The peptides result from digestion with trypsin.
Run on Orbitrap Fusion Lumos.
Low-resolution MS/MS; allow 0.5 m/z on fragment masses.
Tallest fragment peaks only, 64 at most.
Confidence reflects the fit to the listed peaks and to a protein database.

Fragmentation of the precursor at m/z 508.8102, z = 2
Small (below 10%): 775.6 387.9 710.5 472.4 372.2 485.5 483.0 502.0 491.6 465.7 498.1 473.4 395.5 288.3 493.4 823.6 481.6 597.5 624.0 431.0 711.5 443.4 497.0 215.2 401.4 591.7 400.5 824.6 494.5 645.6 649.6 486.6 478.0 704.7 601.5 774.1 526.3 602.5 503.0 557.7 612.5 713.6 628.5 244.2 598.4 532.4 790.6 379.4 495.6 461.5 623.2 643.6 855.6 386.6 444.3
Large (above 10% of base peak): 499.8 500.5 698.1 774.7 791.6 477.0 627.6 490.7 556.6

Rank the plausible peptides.
EIFAALKPK
P(correct): 0.99

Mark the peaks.
ion	m/z
a2	215.2
y2	244.2
b3-H2O or y3	372.2
y7^2+	387.9
b4-H2O	443.4
b4	461.5
y4	485.5
y4 13C	486.6
parent-H2O^2+	499.8
b5	532.4
y5	556.6
y5 13C	557.7
y6	627.6
y6 13C	628.5
b6	645.6
y7	774.7
y7 13C	775.6

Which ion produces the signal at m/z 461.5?
m/z 461.5 is assigned as b4, that is, the first 4 residues (EIFA), charge 1+.